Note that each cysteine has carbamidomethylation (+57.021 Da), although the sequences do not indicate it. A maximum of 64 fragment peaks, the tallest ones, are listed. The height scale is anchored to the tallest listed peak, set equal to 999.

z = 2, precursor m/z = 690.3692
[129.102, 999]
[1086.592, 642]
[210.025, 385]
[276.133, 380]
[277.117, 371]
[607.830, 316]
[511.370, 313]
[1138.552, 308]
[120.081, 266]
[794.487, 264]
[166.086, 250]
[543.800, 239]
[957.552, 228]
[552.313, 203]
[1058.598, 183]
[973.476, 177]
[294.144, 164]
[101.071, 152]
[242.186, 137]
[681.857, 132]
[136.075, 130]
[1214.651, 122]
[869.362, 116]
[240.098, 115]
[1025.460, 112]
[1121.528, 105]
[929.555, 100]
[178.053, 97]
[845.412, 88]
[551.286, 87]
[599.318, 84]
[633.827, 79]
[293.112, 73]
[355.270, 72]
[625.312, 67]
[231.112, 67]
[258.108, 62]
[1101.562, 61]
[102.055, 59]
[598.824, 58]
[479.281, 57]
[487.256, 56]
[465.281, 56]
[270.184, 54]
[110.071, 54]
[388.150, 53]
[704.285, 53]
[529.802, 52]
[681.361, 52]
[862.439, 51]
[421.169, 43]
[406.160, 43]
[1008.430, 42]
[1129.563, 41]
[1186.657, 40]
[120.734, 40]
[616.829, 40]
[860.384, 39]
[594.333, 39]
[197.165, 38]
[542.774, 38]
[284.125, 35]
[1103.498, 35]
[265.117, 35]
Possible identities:
* IKIRPGEYEQF, 0.99
Modified residues: none | Elemental formula: C64H98N16O18 | Calculated monoisotopic mass: 1378.7245 Da | Precursor mass error: -0.5 ppm | Explained intensity: 68% | Protein: Band 4.1-like protein 1 (EPB41L1, Q9H4G0)
Peak assignments:
  101.071 imm Q
  102.055 imm E
  120.081 imm F
  136.075 imm Y
  166.086 y(1)
  240.098 internal EQ-H2O
  242.186 b(2)
  258.108 internal EQ
  265.117 internal EY-CO
  276.133 y(2)-H2O
  277.117 y(2)-NH3
  284.125 internal PGE
  293.112 internal EY
  294.144 y(2)
  355.270 b(3)
  406.160 y(3)-NH3
  421.169 internal YEQ
  479.281 b(8)²⁺
  511.370 b(4)
  543.800 b(9)²⁺
  598.824 b(10)-H2O²⁺
  599.318 b(10)-NH3²⁺
  607.830 b(10)²⁺
  625.312 y(10)-NH3²⁺
  633.827 y(10)²⁺
  681.361 prec-H2O²⁺
  681.857 prec-NH3²⁺
  704.285 internal PGEYEQ
  794.487 b(7)
  869.362 y(7)
  929.555 a(8)
  957.552 b(8)
  1025.460 y(8)
  1058.598 a(9)
  1086.592 b(9)
  1121.528 y(9)-NH3
  1138.552 y(9)
  1186.657 a(10)
  1214.651 b(10)

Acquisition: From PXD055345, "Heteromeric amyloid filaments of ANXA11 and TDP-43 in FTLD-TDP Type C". Taxon: Homo sapiens. Conditions of this sample: material: prefrontal cortex, sarkosyl-insoluble filament extract; clinical group: FTLD-TDP type C; extract: sarkosyl-insoluble, chymotrypsin digest; fraction: 3. The enzyme used for digestion was chymotrypsin. These are HCD spectra acquired on Q Exactive Plus.